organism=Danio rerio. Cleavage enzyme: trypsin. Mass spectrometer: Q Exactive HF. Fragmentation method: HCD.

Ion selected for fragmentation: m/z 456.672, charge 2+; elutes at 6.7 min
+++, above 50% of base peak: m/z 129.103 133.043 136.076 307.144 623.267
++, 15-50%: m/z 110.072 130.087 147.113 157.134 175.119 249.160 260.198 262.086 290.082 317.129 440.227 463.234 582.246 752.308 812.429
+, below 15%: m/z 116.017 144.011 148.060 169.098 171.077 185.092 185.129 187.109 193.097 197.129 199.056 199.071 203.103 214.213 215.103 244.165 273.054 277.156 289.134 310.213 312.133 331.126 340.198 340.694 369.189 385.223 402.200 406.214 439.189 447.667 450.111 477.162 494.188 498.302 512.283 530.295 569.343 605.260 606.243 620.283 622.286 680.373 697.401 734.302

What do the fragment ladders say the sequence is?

Converting the precursor at m/z 456.672 (2+) to neutral mass gives 911.329 Da.

y-ion ladder, read starting at the C-terminus, from H2O plus a proton (19.018):
y1 147.113: +128.095 = K
y2 307.144: +160.031 = C(+57.02)
y3 406.214: +99.070 = V
y4 463.234: +57.020 = G
y5 623.267: +160.033 = C(+57.02)
y6 752.308: +129.041 = E
MH+ exceeds the last y ion by 160.03, corresponding to C(+57.02)

The b ladder begins at 1.007 (a proton) and is read from the N-terminus:
b2 290.082: +289.075 = maybe C(+57.02) + E; order not shown
b3 450.111: +160.029 = C(+57.02)

The matching peptide is C(cam)EC(cam)GVC(cam)K; 911.330 Da is its calculated mass.

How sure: near certain, 99%
Fragment annotation: 147.113 = y1, 307.144 = y2, 406.214 = y3, 463.234 = y4, 623.267 = y5, 312.133 = y5++, 752.308 = y6, 290.082 = b2, 450.111 = b3, 129.103 = y1-H2O, 130.087 = y1-NH3, 289.134 = y2-H2O, 606.243 = y5-NH3, 734.302 = y6-H2O, 133.043 = a1, 262.086 = a2, 447.667 = p-H2O++, 317.129 = int C(cam)GV, 477.162 = int C(cam)GVC(cam)